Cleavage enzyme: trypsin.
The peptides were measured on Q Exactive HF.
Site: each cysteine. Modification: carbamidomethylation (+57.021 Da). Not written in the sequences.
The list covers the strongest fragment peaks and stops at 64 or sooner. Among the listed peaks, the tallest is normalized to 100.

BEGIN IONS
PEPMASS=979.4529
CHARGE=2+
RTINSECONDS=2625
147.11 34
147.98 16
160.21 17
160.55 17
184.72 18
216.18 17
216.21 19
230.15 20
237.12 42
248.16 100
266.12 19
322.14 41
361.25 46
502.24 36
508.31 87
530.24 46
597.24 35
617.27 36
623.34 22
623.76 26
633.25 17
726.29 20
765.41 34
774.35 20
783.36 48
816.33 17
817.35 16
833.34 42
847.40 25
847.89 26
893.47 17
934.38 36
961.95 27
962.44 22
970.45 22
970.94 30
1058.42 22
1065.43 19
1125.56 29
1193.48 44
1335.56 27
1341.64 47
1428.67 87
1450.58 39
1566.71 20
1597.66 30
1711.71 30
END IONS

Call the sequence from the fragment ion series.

With m/z 979.4529 and charge 2+, the precursor has a neutral mass of 1956.891 Da.

y ions in order from the C-terminus, measured from water plus a proton (19.018):
y1 147.11: +128.09 = K
y2 248.16: +101.05 = T
y3 361.25: +113.09 = L/I
y4 508.31: +147.06 = F
y5 623.34: +115.03 = D
y7 765.41: +142.07 = a gap consistent with A + A
y8 893.47: +128.06 = Q
y10 1125.56: +232.09 = a gap (could be M + T, in either order)
y12 1341.64: +216.08 = a gap (could be D + T, or E + S, in either order)
y13 1428.67: +87.03 = S
Delta (MH+ - last y): 529.23 = unidentified residues

b ions in order from the N-terminus, measured from a proton (1.007):
b ion 322.14: +321.13 = unidentified residues
b ion 530.24: +208.10 = a gap (could be A + H, in either order)
b ion 617.27: +87.03 = S
b ion 833.34: +216.07 = a gap (could be D + T, or E + S, in either order)
b ion 934.38: +101.04 = T
b ion 1065.43: +131.05 = M
b ion 1193.48: +128.05 = Q
b ion 1335.56: +142.08 = a gap consistent with A + A
b ion 1450.58: +115.02 = D
b ion 1597.66: +147.08 = F
Last b -> MH+ - H2O (whole peptide): 342.23 = unidentified residues

What the steps support is [gap 321.13][gap 208.10]S[gap 216.07]TMQ[gap 142.08]DFLTK; they leave the rest open. Read L as L or I.

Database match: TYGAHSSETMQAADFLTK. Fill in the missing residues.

321.13 Da is TYG, whose residues add up to 321.132.
208.10 Da is AH, whose residues add up to 208.096.
216.07 Da is SE, whose residues add up to 216.075.
142.08 Da is AA, whose residues add up to 142.074.
Calculated mass 1956.889 Da; observed 1956.891 Da.

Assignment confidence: 99%
Matched peaks:
y1	147.11
y2-H2O	230.15
a2	237.12
y2	248.16
GAH internal	266.12
b3	322.14
y3	361.25
a5	502.24
y4	508.31
b5	530.24
b11(2+)	597.24
b6	617.27
y5	623.34
b12-H2O(2+)	623.76
y7	765.41
y14(2+)	783.36
b8	833.34
y16(2+)	847.40
y8	893.47
b9	934.38
precursor-H2O(2+)	970.45
precursor-NH3(2+)	970.94
b10	1065.43
y10	1125.56
b11	1193.48
b13	1335.56
y12	1341.64
y13	1428.67
b14	1450.58
b15	1597.66